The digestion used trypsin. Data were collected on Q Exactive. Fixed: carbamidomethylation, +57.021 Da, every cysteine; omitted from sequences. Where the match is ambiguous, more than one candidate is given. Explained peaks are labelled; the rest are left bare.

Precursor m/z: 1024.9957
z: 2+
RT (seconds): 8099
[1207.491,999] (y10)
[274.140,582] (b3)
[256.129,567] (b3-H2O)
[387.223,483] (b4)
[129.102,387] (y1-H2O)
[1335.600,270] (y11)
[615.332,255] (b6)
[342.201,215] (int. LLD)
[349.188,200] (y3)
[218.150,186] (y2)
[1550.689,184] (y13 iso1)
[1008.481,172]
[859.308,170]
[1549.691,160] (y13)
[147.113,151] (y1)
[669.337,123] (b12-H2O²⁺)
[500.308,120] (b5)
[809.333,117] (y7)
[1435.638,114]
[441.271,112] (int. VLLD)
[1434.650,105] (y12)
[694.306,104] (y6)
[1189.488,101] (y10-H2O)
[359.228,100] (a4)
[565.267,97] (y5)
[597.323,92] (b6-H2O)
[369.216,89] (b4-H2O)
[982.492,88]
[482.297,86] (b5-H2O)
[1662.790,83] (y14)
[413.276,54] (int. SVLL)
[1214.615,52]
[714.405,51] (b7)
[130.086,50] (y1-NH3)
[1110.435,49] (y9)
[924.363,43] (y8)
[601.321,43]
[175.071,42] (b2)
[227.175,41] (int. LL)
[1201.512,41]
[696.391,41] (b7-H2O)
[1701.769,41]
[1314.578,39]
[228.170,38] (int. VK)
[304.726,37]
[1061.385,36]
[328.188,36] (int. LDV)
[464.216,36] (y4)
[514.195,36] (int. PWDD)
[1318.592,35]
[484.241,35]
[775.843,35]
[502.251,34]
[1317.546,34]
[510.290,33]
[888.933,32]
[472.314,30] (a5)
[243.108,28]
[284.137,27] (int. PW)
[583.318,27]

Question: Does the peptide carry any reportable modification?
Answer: No, none to report.

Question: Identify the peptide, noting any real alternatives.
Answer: SSVLLDVKPWDDETDMAK
ID confidence: 99%

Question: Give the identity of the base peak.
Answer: mz=1207.491; ion=y10; description=the last 10 residues (PWDDETDMAK), charge 1+

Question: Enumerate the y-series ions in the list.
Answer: y1, y2, y3, y4, y5, y6, y7, y8, y9, y10, y11, y12, y13 and y14.